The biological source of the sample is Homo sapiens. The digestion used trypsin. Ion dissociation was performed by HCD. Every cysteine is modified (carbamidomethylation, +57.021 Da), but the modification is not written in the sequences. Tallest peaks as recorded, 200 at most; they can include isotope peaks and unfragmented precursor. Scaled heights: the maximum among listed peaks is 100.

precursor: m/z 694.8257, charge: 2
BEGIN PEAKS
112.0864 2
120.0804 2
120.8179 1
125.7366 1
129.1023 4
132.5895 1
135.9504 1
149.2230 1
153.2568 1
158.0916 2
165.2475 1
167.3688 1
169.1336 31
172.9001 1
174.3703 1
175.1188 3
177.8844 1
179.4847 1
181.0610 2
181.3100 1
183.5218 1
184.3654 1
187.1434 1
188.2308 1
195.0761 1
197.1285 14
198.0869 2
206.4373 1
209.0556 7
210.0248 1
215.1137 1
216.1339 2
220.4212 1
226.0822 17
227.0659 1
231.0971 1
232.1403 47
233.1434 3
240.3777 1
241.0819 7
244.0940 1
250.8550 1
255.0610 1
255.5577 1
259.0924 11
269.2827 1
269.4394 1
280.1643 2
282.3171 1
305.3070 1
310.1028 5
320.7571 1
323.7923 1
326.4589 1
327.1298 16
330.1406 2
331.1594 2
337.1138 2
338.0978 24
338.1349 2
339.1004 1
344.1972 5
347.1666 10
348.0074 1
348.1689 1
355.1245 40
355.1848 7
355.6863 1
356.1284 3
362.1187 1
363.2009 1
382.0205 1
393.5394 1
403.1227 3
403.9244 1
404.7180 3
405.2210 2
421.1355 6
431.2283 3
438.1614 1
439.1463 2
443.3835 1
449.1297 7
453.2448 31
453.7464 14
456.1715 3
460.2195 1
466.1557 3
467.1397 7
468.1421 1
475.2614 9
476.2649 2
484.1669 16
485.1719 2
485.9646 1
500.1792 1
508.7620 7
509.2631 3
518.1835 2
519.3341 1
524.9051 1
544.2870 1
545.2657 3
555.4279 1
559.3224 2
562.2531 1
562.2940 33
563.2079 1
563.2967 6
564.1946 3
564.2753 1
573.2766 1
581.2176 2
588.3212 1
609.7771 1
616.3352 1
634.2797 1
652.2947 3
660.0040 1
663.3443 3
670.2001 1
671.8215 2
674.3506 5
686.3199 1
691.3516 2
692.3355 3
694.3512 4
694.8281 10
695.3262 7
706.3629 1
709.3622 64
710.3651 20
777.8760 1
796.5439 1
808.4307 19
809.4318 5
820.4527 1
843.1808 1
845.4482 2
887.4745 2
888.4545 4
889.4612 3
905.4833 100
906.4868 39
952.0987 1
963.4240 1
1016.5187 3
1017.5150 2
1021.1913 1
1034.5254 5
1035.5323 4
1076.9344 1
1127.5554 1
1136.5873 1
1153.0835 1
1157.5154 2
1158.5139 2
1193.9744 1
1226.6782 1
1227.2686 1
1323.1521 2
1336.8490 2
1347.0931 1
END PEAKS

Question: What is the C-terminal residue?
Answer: Arginine, written R.

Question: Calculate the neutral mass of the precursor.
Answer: The m/z less the proton mass (1.00728), all multiplied by 2, is 1387.637 Da.

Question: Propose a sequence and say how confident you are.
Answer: {"[-17.0265]-QNEEPVFSKDGR": "99%"}

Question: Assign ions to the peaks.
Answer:
112.0864,imm. R-17
120.0804,imm. F
158.0916,y1-17
169.1336,internal-PV-28
175.1188,y1
197.1285,internal-PV
198.0869,a2
209.0556,b2-17
215.1137,y2-17
216.1339,internal-SK
226.0822,b2
231.0971,internal-EE-28
232.1403,y2
233.1434,y2 M+1
241.0819,internal-EE-18
244.0940,internal-NE
259.0924,internal-EE
327.1298,a3
330.1406,y3-17
331.1594,internal-SKD
337.1138,b3-18
338.0978,b3-17
339.1004,b3-17 M+1
344.1972,internal-PVF
347.1666,y3
348.1689,y3 M+1
355.1245,b3
355.1848,y6^2
355.6863,y6^2 M+1
356.1284,b3 M+1
363.2009,internal-FSK
404.7180,y7^2
405.2210,y7^2 M+1
431.2283,internal-PVFS
453.2448,y8^2
453.7464,y8^2 M+1
456.1715,a4
466.1557,b4-18
467.1397,b4-17
468.1421,b4-17 M+1
475.2614,y4
476.2649,y4 M+1
484.1669,b4
485.1719,b4 M+1
508.7620,y9-18^2
509.2631,y9-18^2 M+1
544.2870,y5-18
545.2657,y5-17
559.3224,internal-PVFSK
562.2940,y5
563.2079,b5-18
563.2967,y5 M+1
564.1946,b5-17
573.2766,y10-18^2
581.2176,b5
674.3506,internal-PVFSKD
691.3516,y6-18
692.3355,y6-17
694.8281,precursor^2
695.3262,precursor^2 M+1
709.3622,y6
710.3651,y6 M+1
808.4307,y7
809.4318,y7 M+1
887.4745,y8-18
888.4545,y8-17
889.4612,y8-17 M+1
905.4833,y8
906.4868,y8 M+1
1016.5187,y9-18
1017.5150,y9-18 M+1
1034.5254,y9
1035.5323,y9 M+1
1157.5154,b10
1158.5139,b10 M+1

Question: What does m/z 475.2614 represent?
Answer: The annotation at m/z 475.2614 is y4, which stands for the last 4 residues (KDGR), charge 1+.

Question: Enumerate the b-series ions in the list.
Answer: b2, b3, b4, b5 and b10.

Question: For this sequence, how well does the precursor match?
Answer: The deviation from the calculated m/z of 694.8257 is 0.0 ppm.

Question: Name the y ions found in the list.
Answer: y1, y2, y3, y4, y5, y6, y7, y8 and y9.